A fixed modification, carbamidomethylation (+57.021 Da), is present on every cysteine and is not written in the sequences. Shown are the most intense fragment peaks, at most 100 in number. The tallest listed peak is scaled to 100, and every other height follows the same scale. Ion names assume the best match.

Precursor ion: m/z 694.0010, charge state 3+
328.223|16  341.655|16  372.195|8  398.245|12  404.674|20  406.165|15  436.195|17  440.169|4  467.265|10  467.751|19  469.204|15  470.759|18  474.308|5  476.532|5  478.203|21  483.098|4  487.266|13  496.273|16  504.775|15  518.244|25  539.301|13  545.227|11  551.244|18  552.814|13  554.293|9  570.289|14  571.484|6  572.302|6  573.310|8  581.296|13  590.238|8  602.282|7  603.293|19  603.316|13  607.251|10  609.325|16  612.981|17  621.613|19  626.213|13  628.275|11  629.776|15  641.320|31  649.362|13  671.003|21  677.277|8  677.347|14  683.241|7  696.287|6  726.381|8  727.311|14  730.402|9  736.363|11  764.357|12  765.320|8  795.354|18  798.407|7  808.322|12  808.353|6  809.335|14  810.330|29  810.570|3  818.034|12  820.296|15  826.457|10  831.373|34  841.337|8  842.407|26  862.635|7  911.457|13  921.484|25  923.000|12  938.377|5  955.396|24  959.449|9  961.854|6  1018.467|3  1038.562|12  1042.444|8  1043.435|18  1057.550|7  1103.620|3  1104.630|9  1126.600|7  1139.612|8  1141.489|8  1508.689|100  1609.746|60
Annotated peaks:
1508.689  y14+
1609.746  y15+
921.484  b10-H2O+
955.396  y8+
478.203  y8++
404.674  y7++
436.195  y3+
469.204  y8-H2O++
1038.562  b11+
808.322  y7+
628.275  y11++
607.251  y5+
554.293  b6-H2O+
726.381  b8+
1141.489  y10+
372.195  y3-CH4SO+
677.277  y6-NH3+
1042.444  y9+
590.238  y5-NH3+
572.302  b6+
938.377  y8-NH3+
Possible peptides:
#1 ALQGTTPGVNVSFNSGNM[Oxidation]NR - confident, 99%
Monoisotopic mass: 2078.9804 Da | Bonds covered: 10 of 19 | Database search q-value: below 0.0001 | Protein match: TonB-linked outer membrane protein, SusC/RagA family (SAMN05444388_102376, A0A1M5J463) | Residues: 140-159 | Species: Flavobacterium johnsoniae | Precursor neutral mass: 2078.981 Da | Residues whose order the peaks leave open: A1-T5, P7-G8, N14-S15, G16-N17, M18-R20

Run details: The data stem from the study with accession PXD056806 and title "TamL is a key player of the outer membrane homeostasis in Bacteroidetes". Sample source (organism): Flavobacterium johnsoniae. The sample: medium: CYE medium. The protease here was trypsin. The peptides were measured on timsTOF Pro.